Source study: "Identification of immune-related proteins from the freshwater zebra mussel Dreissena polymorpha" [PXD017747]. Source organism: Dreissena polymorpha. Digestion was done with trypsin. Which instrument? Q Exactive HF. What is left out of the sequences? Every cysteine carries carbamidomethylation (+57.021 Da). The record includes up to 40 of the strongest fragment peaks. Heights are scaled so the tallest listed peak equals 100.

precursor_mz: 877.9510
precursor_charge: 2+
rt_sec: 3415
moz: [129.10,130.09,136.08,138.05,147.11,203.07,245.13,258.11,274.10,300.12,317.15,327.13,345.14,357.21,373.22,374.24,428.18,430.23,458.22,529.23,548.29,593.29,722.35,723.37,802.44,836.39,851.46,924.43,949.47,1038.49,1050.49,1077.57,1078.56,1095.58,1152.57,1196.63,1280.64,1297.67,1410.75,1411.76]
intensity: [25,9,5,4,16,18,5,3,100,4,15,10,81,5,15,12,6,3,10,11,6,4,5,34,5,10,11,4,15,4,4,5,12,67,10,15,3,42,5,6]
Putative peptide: SDAAITTPFKGYENLK, probability 99%
PTMs: none
Calculated mass: 1753.8887 Da
Intensity explained: 87%
Backbone bonds with an ion: 10 of 15
Protein match: Uncharacterized protein (DPMN_085285, A0A9D3YCG8)
Position in protein: 381-396
Ion assignments:
ion	m/z
b3	274.10
b4	345.14
y9	1095.58
y11	1297.67
y6	723.37
y1-H2O	129.10
b2	203.07
y1	147.11
a4	317.15
y10	1196.63
internal-PFK	373.22
y9-NH3	1078.56
y3	374.24
y7	851.46
b5	458.22
b4-H2O	327.13
y1-NH3	130.09
y9++	548.29
y12 M+1	1411.76
y12	1410.75
internal-PFKGYE	722.35
y9-H2O	1077.57
y3-NH3	357.21
internal-PF	245.13
Y immonium	136.08
a5	430.23
internal-DAA	258.11
y11-NH3	1280.64